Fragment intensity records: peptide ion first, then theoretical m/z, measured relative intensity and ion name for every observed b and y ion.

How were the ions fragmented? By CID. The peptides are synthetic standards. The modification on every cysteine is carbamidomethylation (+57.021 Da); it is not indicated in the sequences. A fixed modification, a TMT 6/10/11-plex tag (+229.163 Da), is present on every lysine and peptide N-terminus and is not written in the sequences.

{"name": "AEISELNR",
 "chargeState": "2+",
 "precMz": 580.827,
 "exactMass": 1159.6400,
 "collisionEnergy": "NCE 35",
 "msms": {"175.1190": [110, "y(1)"], "289.1619": [30, "y(2)"], "301.2073": [150, "b(1)"], "402.2459": [690, "y(3)"], "430.2499": [520, "b(2)"], "531.2885": [50, "y(4)"], "543.3340": [300, "b(3)"], "618.3206": [180, "y(5)"], "630.3660": [230, "b(4)"], "731.4046": [540, "y(6)"], "759.4086": [1000, "b(5)"], "860.4472": [230, "y(7)"], "872.4927": [340, "b(6)"], "986.5356": [360, "b(7)"]}}

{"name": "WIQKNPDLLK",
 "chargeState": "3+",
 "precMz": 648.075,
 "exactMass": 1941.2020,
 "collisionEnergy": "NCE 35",
 "msms": {"376.2757": [170, "y(1)"], "407.7654": [20, "y(5)^2+"], "416.2495": [140, "b(1)"], "489.3598": [140, "y(2)"], "507.8287": [210, "b(4)^2+"], "529.3336": [100, "b(2)"], "564.8502": [1000, "b(5)^2+"], "602.4438": [710, "y(3)"], "613.3765": [70, "b(6)^2+"], "643.4158": [20, "y(7)^2+"], "657.3922": [50, "b(3)"], "670.8900": [890, "b(7)^2+"], "707.4451": [190, "y(8)^2+"], "717.4708": [50, "y(4)"], "727.4320": [190, "b(8)^2+"], "763.9872": [200, "y(9)^2+"], "783.9741": [180, "b(9)^2+"], "814.5236": [370, "y(5)"], "928.5665": [80, "y(6)"], "1128.6930": [30, "b(5)"]}}

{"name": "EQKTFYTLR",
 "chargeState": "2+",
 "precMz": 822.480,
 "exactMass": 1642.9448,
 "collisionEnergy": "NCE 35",
 "msms": {"288.2030": [30, "y(2)"], "359.2128": [150, "b(1)"], "389.2507": [60, "y(3)"], "473.2921": [40, "b(4)^2+"], "487.2714": [70, "b(2)"], "546.8263": [170, "b(5)^2+"], "552.3140": [90, "y(4)"], "579.3477": [50, "y(7)^2+"], "628.3580": [300, "b(6)^2+"], "643.3770": [900, "y(8)^2+"], "678.8818": [370, "b(7)^2+"], "699.3824": [170, "y(5)"], "735.4238": [500, "b(8)^2+"], "800.4301": [1000, "y(6)"], "844.5293": [100, "b(3)"], "945.5770": [90, "b(4)"], "1092.6454": [90, "b(5)"], "1157.6880": [90, "y(7)"], "1255.7087": [140, "b(6)"], "1285.7466": [240, "y(8)"], "1356.7563": [150, "b(7)"], "1469.8405": [400, "b(8)"]}}

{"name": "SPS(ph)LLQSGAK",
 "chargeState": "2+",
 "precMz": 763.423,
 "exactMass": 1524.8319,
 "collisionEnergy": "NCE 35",
 "msms": {"317.2022": [830, "b(1)"], "360.2161": [10, "y(5)^2+"], "376.2757": [640, "y(1)"], "414.2550": [230, "b(2)"], "416.7581": [40, "y(6)^2+"], "447.3128": [160, "y(2)"], "473.3002": [60, "y(7)^2+"], "504.3343": [370, "y(3)"], "556.7993": [260, "y(8)^2+"], "581.2534": [70, "b(3)"], "591.3663": [770, "y(4)"], "605.3257": [150, "y(9)^2+"], "694.3374": [90, "b(4)"], "719.4249": [700, "y(5)"], "807.4215": [370, "b(5)"], "832.5090": [650, "y(6)"], "935.4800": [350, "b(6)"], "945.5930": [1000, "y(7)"], "1022.5121": [50, "b(7)"], "1079.5336": [70, "b(8)"], "1112.5914": [790, "y(8)"], "1150.5707": [290, "b(9)"], "1209.6442": [540, "y(9)"]}}

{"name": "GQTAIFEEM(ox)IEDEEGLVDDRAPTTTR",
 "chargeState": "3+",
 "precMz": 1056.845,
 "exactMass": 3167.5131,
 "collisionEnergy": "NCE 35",
 "msms": {"377.2143": [20, "y(3)"], "401.7301": [650, "y(7)^2+"], "415.2502": [40, "b(2)"], "459.2436": [990, "y(8)^2+"], "516.2979": [70, "b(3)"], "516.7571": [40, "y(9)^2+"], "566.2913": [40, "y(10)^2+"], "575.3148": [140, "y(5)"], "587.3350": [130, "b(4)"], "622.8333": [10, "y(11)^2+"], "646.3519": [130, "y(6)"], "651.3441": [410, "y(12)^2+"], "700.4191": [220, "b(5)"], "715.8654": [120, "y(13)^2+"], "780.3867": [1000, "y(14)^2+"], "802.4530": [60, "y(7)"], "837.9001": [230, "y(15)^2+"], "847.4875": [70, "b(6)"], "902.4214": [20, "y(16)^2+"], "917.4799": [70, "y(8)"], "958.9634": [100, "y(17)^2+"], "976.5301": [130, "b(7)"], "1032.5068": [80, "y(9)"], "1097.0024": [60, "y(19)^2+"], "1105.5728": [150, "b(8)"], "1235.0580": [40, "y(21)^2+"], "1252.6082": [40, "b(9)"], "1262.0916": [80, "b(20)^2+"], "1291.6000": [30, "y(22)^2+"], "1297.6101": [60, "b(21)^2+"], "1301.6808": [40, "y(12)"], "1327.1185": [30, "y(23)^2+"], "1346.1365": [90, "b(22)^2+"], "1365.6921": [60, "b(10)"], "1377.6423": [60, "y(24)^2+"], "1396.6603": [40, "b(23)^2+"], "1430.7234": [50, "y(13)"], "1441.6716": [20, "y(25)^2+"], "1447.1842": [40, "b(24)^2+"], "1494.7347": [40, "b(11)"], "1497.7080": [60, "b(25)^2+"], "1559.7660": [10, "y(14)"], "1609.7617": [210, "b(12)"], "1674.7930": [50, "y(15)"], "1738.8043": [20, "b(13)"], "1803.8356": [60, "y(16)"], "1867.8469": [70, "b(14)"]}}

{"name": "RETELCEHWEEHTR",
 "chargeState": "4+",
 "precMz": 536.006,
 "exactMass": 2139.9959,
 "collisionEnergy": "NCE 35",
 "msms": {"175.1190": [30, "y(1)"], "258.1606": [20, "b(2)^2+"], "271.6377": [10, "y(4)^2+"], "276.1666": [30, "y(2)"], "308.6844": [10, "b(3)^2+"], "373.2057": [50, "b(4)^2+"], "386.2713": [30, "b(1)"], "413.2256": [170, "y(3)"], "428.5122": [20, "y(9)^3+"], "429.1987": [370, "y(6)^2+"], "429.7478": [110, "b(5)^2+"], "490.9048": [190, "b(9)^3+"], "497.7281": [120, "y(7)^2+"], "509.7631": [120, "b(6)^2+"], "515.3139": [130, "b(2)"], "542.2681": [140, "y(4)"], "542.9037": [40, "y(12)^3+"], "562.2494": [10, "y(8)^2+"], "574.2844": [550, "b(7)^2+"], "576.9332": [140, "b(11)^3+"], "616.3616": [20, "b(3)"], "622.6194": [60, "b(12)^3+"], "642.8138": [1000, "b(8)^2+"], "656.3020": [80, "b(13)^3+"], "671.3107": [370, "y(5)"], "698.8068": [60, "y(10)^2+"], "735.8535": [40, "b(9)^2+"], "745.4042": [20, "b(4)"], "800.3748": [50, "b(10)^2+"], "813.8519": [10, "y(12)^2+"], "857.3900": [180, "y(6)"], "858.4882": [80, "b(5)"], "864.8961": [50, "b(11)^2+"], "1147.5615": [30, "b(7)"]}}

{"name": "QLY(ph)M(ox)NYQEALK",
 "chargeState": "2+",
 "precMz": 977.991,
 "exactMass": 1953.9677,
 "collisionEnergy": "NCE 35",
 "msms": {"358.2288": [330, "b(1)"], "376.2757": [1000, "y(1)"], "471.3128": [340, "b(2)"], "489.3598": [410, "y(2)"], "490.7843": [20, "y(6)^2+"], "560.3969": [730, "y(3)"], "621.3235": [40, "y(8)^2+"], "689.4395": [510, "y(4)"], "714.3425": [330, "b(3)"], "742.8383": [60, "y(9)^2+"], "799.3804": [130, "y(10)^2+"], "817.4981": [320, "y(5)"], "861.3779": [140, "b(4)"], "980.5614": [30, "y(6)"], "1094.6044": [270, "y(7)"], "1138.4841": [230, "b(6)"], "1241.6398": [160, "y(8)"], "1266.5427": [210, "b(7)"], "1395.5853": [390, "b(8)"], "1466.6224": [260, "b(9)"], "1484.6694": [180, "y(9)"], "1579.7065": [520, "b(10)"], "1597.7534": [280, "y(10)"]}}

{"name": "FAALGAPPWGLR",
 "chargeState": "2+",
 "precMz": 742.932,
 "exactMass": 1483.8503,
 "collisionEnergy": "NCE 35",
 "msms": {"345.2245": [30, "y(3)"], "377.2386": [400, "b(1)"], "448.2757": [500, "b(2)"], "519.3129": [800, "b(3)"], "531.3038": [20, "y(4)"], "628.3566": [60, "y(5)"], "632.3969": [630, "b(4)"], "689.4184": [830, "b(5)"], "725.4093": [960, "y(6)"], "760.4555": [1000, "b(6)"], "796.4464": [220, "y(7)"], "853.4679": [990, "y(8)"], "857.5082": [40, "b(7)"], "966.5519": [520, "y(9)"], "1037.5891": [510, "y(10)"], "1108.6262": [560, "y(11)"], "1140.6404": [30, "b(9)"], "1197.6617": [30, "b(10)"], "1310.7458": [70, "b(11)"]}}

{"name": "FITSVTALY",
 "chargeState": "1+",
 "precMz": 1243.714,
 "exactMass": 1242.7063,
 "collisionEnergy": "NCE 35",
 "msms": {"377.2386": [40, "b(1)"], "490.3227": [110, "b(2)"], "591.3704": [130, "b(3)"], "678.4024": [240, "b(4)"], "777.4708": [450, "b(5)"], "878.5185": [490, "b(6)"], "949.5556": [820, "b(7)"], "1062.6396": [1000, "b(8)"]}}

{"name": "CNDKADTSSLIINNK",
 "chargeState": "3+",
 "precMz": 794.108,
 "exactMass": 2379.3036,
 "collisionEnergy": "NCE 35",
 "msms": {"376.2757": [80, "y(1)"], "390.2009": [20, "b(1)"], "488.7679": [30, "b(4)^2+"], "490.3187": [80, "y(2)"], "504.2438": [10, "b(2)"], "524.2865": [40, "b(5)^2+"], "581.8000": [1000, "b(6)^2+"], "604.3616": [270, "y(3)"], "619.2708": [280, "b(3)"], "632.3238": [50, "b(7)^2+"], "675.8398": [80, "b(8)^2+"], "717.4457": [370, "y(4)"], "719.3558": [270, "b(9)^2+"], "775.8979": [410, "b(10)^2+"], "830.5297": [170, "y(5)"], "832.4399": [570, "b(11)^2+"], "881.5273": [370, "y(12)^2+"], "888.9819": [250, "b(12)^2+"], "939.0408": [10, "y(13)^2+"], "943.6138": [60, "y(6)"], "946.0034": [70, "b(13)^2+"], "996.0623": [30, "y(14)^2+"], "1003.0248": [30, "b(14)^2+"], "1030.6458": [50, "y(7)"], "1117.6779": [30, "y(8)"], "1162.5927": [20, "b(6)"], "1218.7255": [250, "y(9)"], "1333.7524": [10, "y(10)"], "1663.8726": [10, "b(11)"]}}

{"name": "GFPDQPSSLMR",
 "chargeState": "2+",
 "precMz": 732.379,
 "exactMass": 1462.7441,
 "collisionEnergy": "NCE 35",
 "msms": {"287.1917": [90, "b(1)"], "434.2601": [210, "b(2)"], "506.2755": [10, "y(4)"], "515.7529": [10, "y(9)^2+"], "531.3129": [10, "b(3)"], "593.3076": [30, "y(5)"], "646.3398": [1000, "b(4)"], "690.3604": [130, "y(6)"], "774.3984": [160, "b(5)"], "818.4189": [840, "y(7)"], "933.4459": [10, "y(8)"], "958.4832": [10, "b(7)"], "1030.4987": [260, "y(9)"], "1045.5151": [30, "b(8)"], "1158.5992": [40, "b(9)"], "1177.5670": [20, "y(10)"], "1289.6398": [50, "b(10)"]}}